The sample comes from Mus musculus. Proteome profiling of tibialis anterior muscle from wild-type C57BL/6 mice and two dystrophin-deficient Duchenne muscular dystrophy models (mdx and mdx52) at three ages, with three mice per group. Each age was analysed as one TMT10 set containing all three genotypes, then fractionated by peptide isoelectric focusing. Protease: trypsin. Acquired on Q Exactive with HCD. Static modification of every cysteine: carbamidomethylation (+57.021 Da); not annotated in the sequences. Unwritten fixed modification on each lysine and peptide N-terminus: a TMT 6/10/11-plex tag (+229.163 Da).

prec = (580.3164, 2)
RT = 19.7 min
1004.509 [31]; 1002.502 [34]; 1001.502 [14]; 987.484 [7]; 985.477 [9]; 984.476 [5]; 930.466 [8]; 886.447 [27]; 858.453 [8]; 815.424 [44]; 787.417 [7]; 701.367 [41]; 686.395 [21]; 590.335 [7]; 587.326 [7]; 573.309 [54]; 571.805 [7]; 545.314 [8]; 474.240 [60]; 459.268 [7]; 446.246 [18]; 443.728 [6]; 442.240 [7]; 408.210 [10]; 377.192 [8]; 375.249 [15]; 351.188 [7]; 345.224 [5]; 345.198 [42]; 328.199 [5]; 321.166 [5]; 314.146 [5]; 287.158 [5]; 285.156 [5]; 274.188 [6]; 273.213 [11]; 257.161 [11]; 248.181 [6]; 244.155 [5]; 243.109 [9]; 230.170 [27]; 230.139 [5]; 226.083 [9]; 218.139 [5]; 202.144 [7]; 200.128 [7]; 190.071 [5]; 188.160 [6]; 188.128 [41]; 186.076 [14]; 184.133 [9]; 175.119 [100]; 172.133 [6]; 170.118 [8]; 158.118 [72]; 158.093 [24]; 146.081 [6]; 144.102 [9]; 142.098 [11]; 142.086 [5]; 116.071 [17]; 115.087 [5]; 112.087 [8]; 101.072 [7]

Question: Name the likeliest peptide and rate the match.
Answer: DEVQNAVR (confidence 0.99)

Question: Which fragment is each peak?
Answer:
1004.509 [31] ?; 1002.502 [34] ?; 1001.502 [14] ?; 987.484 [7] ?; 985.477 [9] ?; 984.476 [5] ?; 930.466 [8] ?; 886.447 [27] b6; 858.453 [8] a6; 815.424 [44] ?; 787.417 [7] ?; 701.367 [41] b4; 686.395 [21] y6; 590.335 [7] ?; 587.326 [7] y5; 573.309 [54] b3; 571.805 [7] parent-NH3++; 545.314 [8] a3; 474.240 [60] b2; 459.268 [7] y4; 446.246 [18] a2; 443.728 [6] ?; 442.240 [7] y4-NH3; 408.210 [10] ?; 377.192 [8] ?; 375.249 [15] ?; 351.188 [7] ?; 345.224 [5] y3; 345.198 [42] b1; 328.199 [5] y3-NH3; 321.166 [5] ?; 314.146 [5] QNA internal; 287.158 [5] ?; 285.156 [5] NAV internal; 274.188 [6] y2; 273.213 [11] ?; 257.161 [11] y2-NH3; 248.181 [6] ?; 244.155 [5] ?; 243.109 [9] QN internal; 230.170 [27] whole tag; 230.139 [5] y4++; 226.083 [9] ?; 218.139 [5] ?; 202.144 [7] ?; 200.128 [7] ?; 190.071 [5] ?; 188.160 [6] ?; 188.128 [41] ?; 186.076 [14] ?; 184.133 [9] ?; 175.119 [100] y1; 172.133 [6] ?; 170.118 [8] ?; 158.118 [72] ?; 158.093 [24] y1-NH3; 146.081 [6] ?; 144.102 [9] ?; 142.098 [11] ?; 142.086 [5] ?; 116.071 [17] ?; 115.087 [5] ?; 112.087 [8] imm. R-NH3; 101.072 [7] imm. Q

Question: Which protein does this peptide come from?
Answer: Collagen alpha-3(VI) chain (Col6a3, E9PWQ3), residues 1290 to 1297.

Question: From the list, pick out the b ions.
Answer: b1, b2, b3, b4 and b6.

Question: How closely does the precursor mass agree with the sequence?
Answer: We calculate m/z 580.3171, so the error is -1.2 ppm.

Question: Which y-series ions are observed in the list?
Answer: y1, y2, y3, y4, y5 and y6.